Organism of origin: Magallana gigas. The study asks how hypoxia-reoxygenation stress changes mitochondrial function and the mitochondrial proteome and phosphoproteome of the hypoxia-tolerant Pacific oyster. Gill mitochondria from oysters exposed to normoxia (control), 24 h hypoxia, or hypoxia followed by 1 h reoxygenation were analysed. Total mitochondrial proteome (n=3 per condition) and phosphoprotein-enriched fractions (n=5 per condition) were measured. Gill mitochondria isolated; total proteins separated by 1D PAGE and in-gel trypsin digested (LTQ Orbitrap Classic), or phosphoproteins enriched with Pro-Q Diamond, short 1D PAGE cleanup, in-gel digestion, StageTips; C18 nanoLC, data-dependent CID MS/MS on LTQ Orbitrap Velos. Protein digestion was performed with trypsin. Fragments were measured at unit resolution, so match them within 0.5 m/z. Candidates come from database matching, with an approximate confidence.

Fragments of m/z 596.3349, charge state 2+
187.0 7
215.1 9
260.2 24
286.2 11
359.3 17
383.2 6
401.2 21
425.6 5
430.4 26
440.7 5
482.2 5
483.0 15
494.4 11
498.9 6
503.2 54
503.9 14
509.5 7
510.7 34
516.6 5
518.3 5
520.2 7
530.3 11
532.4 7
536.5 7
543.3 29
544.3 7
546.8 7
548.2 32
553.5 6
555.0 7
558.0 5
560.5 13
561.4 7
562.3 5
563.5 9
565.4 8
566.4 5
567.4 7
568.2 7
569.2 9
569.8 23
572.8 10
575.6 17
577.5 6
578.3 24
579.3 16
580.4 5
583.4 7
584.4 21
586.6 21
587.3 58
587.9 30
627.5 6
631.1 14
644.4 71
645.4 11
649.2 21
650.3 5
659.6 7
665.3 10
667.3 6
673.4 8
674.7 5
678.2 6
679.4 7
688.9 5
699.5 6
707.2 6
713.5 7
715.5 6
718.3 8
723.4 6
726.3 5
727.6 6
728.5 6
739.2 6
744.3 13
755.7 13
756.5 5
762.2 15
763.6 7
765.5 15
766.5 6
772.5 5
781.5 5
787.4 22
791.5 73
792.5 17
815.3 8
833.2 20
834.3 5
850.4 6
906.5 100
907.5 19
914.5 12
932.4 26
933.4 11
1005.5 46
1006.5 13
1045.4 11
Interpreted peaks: y2 (260.2) | y3 (359.3) | y4 (430.4) | y5 (543.3) | y6 (644.4) | y7 (791.5) | y8 (906.5) | y9 (1005.5) | y9(2+) (503.2) | b2 (187.0) | b3 (286.2) | b4 (401.2) | b5 (548.2) | b6 (649.2) | b7 (762.2) | b8 (833.2) | b9 (932.4) | b10 (1045.4) | b4-H2O (383.2) | b5-H2O (530.3) | b6-H2O (631.1) | b7-H2O (744.3) | b8-H2O (815.3) | b9-H2O (914.5) | precursor-H2O(2+) (587.3) | y5 isotope (544.3) | y6 isotope (645.4) | b6 isotope (650.3) | y7 isotope (792.5) | b8 isotope (834.3) | y8 isotope (907.5) | b9 isotope (933.4) | y9 isotope (1006.5)
Putative IDs:
1. ADVDFTIAVLK [almost certain, 99%]
Modifications: none
Monoisotopic mass: 1190.6547 Da
Mass error: +0.5 ppm
Matched intensity: 57%
Cleavages seen: 9 of 10
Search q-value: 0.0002
Residues whose order the peaks leave open: A1-D2